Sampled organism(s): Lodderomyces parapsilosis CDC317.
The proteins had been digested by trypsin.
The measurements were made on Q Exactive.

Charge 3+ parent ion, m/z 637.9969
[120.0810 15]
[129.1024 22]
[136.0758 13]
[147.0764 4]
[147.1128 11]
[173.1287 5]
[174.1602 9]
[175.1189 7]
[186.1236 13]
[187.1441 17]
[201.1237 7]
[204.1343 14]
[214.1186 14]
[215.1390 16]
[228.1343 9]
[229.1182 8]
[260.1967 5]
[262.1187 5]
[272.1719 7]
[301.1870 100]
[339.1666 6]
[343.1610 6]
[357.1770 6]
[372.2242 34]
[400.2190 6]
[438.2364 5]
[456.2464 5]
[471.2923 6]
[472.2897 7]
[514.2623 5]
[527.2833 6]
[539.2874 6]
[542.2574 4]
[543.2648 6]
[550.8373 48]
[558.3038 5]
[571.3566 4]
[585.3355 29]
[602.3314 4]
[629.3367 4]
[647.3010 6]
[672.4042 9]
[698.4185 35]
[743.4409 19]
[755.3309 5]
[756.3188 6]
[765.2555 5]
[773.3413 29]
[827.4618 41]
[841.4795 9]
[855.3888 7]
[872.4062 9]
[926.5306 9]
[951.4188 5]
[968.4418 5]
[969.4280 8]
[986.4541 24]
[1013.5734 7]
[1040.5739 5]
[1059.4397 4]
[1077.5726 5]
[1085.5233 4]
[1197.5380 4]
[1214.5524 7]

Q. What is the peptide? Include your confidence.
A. {"LTGQNSGDVNVEINVAPGK": "almost certain"}

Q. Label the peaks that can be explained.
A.
129.1024 → y1-H2O
147.1128 → y1
186.1236 → y2-H2O
187.1441 → a2
201.1237 → int(VE-CO)
204.1343 → y2
214.1186 → int(VN)
215.1390 → b2
228.1343 → int(IN)
229.1182 → int(VE)
301.1870 → y3
339.1666 → int(EIN-H2O)
343.1610 → int(NVE)
357.1770 → int(EIN)
372.2242 → y4
400.2190 → b4
456.2464 → int(NVEI)
471.2923 → y5
514.2623 → b5
585.3355 → y6
698.4185 → y7
755.3309 → b8-H2O
756.3188 → b8-NH3
773.3413 → b8
827.4618 → y8
855.3888 → b9-NH3
872.4062 → b9
926.5306 → y9
968.4418 → b10-H2O
969.4280 → b10-NH3
986.4541 → b10
1040.5739 → y10
1085.5233 → b11
1197.5380 → b12-NH3

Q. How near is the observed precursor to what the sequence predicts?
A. Against the calculated m/z of 637.9972, the error is -0.5 ppm.

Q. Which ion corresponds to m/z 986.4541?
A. The signal at m/z 986.4541 corresponds to b10, namely the first 10 residues (LTGQNSGDVN), charge 1+.

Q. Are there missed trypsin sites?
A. No site was missed.

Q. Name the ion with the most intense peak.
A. The peak at m/z 301.1870 is the ion y3, which here means the last 3 residues (PGK), charge 1+.